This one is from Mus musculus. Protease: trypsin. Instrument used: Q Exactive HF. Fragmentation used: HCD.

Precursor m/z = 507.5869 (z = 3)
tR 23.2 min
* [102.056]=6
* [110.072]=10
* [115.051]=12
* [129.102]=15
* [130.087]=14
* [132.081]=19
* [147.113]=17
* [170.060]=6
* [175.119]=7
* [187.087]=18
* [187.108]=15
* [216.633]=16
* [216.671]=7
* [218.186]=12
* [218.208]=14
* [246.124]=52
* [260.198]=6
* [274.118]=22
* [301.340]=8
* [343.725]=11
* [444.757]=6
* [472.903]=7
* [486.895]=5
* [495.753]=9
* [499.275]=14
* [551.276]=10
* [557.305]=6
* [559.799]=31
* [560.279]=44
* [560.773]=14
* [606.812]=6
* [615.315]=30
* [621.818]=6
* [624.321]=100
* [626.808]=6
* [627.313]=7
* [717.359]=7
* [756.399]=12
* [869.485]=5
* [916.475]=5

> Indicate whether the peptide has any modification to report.
Negative.

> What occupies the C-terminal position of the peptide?
K = lysine.

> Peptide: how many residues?
12 amino acid residues.

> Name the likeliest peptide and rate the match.
SWETESDRVRQK (near certain, 99%)

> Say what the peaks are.
102.056 imm. E, 129.102 y1-H2O, 130.087 y1-NH3, 147.113 y1, 246.124 a2, 274.118 b2, 343.725 y5++, 444.757 y7++, 559.799 y9++, 615.315 y10-H2O++, 624.321 y10++, 717.359 y11++

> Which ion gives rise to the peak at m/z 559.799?
m/z 559.799 = y9++; the last 9 residues (TESDRVRQK), charge 2+.